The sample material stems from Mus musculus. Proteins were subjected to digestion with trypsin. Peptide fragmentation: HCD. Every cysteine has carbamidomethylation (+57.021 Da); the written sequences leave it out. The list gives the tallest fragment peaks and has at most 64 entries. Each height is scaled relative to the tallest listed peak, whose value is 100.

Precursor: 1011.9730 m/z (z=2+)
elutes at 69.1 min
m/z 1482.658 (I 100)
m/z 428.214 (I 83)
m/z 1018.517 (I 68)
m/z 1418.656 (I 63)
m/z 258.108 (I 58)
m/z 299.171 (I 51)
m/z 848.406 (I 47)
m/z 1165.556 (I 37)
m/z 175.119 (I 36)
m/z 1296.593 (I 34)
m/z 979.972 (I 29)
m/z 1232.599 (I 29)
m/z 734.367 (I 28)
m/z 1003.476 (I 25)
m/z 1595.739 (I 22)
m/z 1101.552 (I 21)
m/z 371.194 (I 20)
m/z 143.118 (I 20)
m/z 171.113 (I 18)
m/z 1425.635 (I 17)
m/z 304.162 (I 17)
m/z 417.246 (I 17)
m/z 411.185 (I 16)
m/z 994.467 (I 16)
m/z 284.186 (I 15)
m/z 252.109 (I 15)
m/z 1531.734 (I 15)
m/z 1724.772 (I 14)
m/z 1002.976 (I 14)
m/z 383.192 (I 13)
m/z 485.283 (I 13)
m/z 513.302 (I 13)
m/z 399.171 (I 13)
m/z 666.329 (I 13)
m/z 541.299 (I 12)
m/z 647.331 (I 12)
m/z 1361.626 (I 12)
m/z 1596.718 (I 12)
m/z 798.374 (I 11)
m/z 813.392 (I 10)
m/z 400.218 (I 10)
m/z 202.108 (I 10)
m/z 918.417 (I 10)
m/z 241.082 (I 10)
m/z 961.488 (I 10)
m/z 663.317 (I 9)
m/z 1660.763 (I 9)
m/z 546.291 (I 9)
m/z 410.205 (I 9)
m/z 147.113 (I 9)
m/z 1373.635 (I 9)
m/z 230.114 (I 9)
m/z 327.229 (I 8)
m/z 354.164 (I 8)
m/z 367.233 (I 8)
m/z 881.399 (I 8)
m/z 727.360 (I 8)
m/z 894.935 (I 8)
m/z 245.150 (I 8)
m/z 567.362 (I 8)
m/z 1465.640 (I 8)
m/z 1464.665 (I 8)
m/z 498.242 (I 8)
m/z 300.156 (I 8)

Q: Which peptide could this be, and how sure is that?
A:
1. GIQEIGEMM(ox)GLNSTELER 98%

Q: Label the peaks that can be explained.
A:
* 175.119 = y1
* 304.162 = y2
* 417.246 = y3
* 546.291 = y4
* 647.331 = y5
* 734.367 = y6
* 848.406 = y7
* 961.488 = y8
* 1018.517 = y9
* 1165.556 = y10
* 1296.593 = y11
* 1425.635 = y12
* 1482.658 = y13
* 1595.739 = y14
* 798.374 = y14^2
* 1724.772 = y15
* 171.113 = b2
* 299.171 = b3
* 428.214 = b4
* 541.299 = b5
* 727.360 = b7
* 400.218 = y3-17
* 1101.552 = y10-64
* 1232.599 = y11-64
* 1418.656 = y13-64
* 1465.640 = y13-17
* 1531.734 = y14-64
* 918.417 = y16-17^2
* 410.205 = b4-18
* 411.185 = b4-17
* 143.118 = a2
* 513.302 = a5
* 979.972 = precursor-64^2
* 1002.976 = precursor-18^2
* 230.114 = internal-QE-28
* 258.108 = internal-QE
* 300.156 = internal-EIG
* 371.194 = internal-IQE
* 1003.476 = precursor-18^2 13C

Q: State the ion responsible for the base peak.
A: It is y13 at m/z 1482.658: the last 13 residues (GEMMGLNSTELER), charge 1+.

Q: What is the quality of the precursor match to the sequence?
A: Theoretical m/z = 1011.9772, thus error = -4.1 ppm.